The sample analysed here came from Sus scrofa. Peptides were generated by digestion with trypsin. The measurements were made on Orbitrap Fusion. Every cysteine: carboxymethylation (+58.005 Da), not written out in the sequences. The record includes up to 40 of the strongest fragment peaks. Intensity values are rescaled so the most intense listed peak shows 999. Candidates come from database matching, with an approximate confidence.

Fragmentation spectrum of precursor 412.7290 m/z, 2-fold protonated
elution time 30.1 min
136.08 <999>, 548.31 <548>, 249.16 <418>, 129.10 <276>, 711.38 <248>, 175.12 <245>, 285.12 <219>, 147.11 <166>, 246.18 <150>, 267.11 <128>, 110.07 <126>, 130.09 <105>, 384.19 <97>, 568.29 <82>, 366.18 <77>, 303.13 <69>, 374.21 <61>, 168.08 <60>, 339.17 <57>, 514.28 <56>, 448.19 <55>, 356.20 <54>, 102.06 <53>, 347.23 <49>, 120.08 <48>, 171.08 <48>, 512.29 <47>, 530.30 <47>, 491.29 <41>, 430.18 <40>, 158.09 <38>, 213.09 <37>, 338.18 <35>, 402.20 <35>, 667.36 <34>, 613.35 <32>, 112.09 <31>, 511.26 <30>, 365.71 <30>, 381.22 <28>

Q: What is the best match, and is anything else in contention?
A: LYGGSTVK, 99%

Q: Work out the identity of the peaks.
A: 147.11 y1, 246.18 y2, 347.23 y3, 491.29 y5, 548.31 y6, 711.38 y7, 129.10 y1-H2O, 130.09 y1-NH3, 530.30 y6-H2O, 249.16 a2, 303.13 int GGST, 136.08 imm Y